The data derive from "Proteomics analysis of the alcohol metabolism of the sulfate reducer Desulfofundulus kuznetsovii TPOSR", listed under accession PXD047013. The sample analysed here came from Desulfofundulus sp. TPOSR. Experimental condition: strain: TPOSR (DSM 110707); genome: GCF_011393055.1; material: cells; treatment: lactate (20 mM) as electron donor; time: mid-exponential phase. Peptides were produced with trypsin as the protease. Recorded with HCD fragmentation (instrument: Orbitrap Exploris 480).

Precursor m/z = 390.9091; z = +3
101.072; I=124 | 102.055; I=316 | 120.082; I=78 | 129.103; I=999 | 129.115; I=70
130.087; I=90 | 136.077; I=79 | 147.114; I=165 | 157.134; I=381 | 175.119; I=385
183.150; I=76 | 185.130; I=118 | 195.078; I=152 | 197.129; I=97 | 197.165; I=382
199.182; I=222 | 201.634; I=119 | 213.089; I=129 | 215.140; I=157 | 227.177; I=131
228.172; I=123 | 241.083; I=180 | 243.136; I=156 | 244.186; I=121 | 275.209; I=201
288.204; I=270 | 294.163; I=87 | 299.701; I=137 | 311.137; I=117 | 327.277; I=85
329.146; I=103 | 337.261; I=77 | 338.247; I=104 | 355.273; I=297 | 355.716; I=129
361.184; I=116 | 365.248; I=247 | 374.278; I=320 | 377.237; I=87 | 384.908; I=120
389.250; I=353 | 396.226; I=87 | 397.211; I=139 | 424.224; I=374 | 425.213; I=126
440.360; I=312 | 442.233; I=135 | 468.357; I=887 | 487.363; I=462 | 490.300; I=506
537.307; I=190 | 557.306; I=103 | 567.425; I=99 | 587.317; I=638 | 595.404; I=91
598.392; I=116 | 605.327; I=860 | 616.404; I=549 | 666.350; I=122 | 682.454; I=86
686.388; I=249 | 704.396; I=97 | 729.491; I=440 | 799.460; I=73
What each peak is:
147.114	y1 +K
275.209	y2 +K
374.278	y3 +V
487.363	y4 +I
244.186	y4++
616.404	y5 +E
729.491	y6 +L
365.248	y6++
329.146	b3 +QEA
442.233	b4 +I
129.103	y1-H2O
130.087	y1-NH3
598.392	y5-H2O
299.701	y5-H2O++
241.083	b2-NH3
311.137	b3-H2O
424.224	b4-H2O
537.307	b5-H2O
666.350	b6-H2O
101.072	a1
384.908	prec-H2O+++
102.055	imm. E
Proposed sequence: QEAILEIVKK - confident
Modifications: none
Chemical formula: C53H95N13O16
Calculated mass: 1169.7020 Da
Error: +3.0 ppm
Cleavages seen: 7 of 9
Observed mass: 1169.705 Da
Residues the ladder does not order: Q1-A3